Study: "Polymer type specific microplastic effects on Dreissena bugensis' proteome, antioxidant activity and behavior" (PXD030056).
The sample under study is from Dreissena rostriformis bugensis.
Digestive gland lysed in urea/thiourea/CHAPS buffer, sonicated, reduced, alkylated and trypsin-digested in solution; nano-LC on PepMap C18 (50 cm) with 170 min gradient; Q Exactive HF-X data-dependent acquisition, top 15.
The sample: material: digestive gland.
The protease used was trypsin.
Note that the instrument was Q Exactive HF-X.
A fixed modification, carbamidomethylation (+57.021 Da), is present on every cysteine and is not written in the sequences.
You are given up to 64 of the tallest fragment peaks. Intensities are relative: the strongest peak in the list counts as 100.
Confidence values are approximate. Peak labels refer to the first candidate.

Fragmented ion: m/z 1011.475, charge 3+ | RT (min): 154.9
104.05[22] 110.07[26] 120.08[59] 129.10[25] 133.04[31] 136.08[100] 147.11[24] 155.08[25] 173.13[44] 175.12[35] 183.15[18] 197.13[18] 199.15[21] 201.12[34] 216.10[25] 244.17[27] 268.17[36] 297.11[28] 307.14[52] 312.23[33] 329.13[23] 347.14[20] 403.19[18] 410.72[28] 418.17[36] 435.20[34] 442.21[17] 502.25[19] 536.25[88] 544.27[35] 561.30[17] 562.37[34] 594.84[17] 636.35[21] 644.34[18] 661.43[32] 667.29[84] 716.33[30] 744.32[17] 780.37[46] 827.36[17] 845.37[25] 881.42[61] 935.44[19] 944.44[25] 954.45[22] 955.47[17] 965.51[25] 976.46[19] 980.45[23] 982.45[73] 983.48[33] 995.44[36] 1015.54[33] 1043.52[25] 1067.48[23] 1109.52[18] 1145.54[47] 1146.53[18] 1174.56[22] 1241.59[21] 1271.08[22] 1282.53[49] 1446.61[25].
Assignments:
y(1) 147.11
y(2) 307.14
y(3) 435.20
y(4) 536.25
y(5) 667.29
y(6) 780.37
y(7) 881.42
y(8) 982.45
y(9) 1145.54
y(12) 1446.61
y(17)++ 995.44
y(19)++ 1109.52
b(3) 347.14
b(6) 644.34
b(9) 944.44
b(10) 1043.52
y(1)-H2O 129.10
y(3)-NH3 418.17
b(3)-H2O 329.13
b(4)-H2O 442.21
internal PG 155.08
internal VP 197.13
internal NT 216.10
internal PGL 268.17
internal PGLFE 544.27
M immonium 104.05
F immonium 120.08
C(cam) immonium 133.04
Y immonium 136.08
Candidate sequences:
- MNTLLANGEVPGLFEGDEYTTLMTQCK (very strong)
PTMs: only the fixed ones
Calculated mass: 3031.3977 Da
Backbone bonds with an ion: 15 of 26
Neutral mass: 3031.403 Da
Stretches of unproven order: M1-T3, L4-A6, N7-G8, P11-E15, G16-E18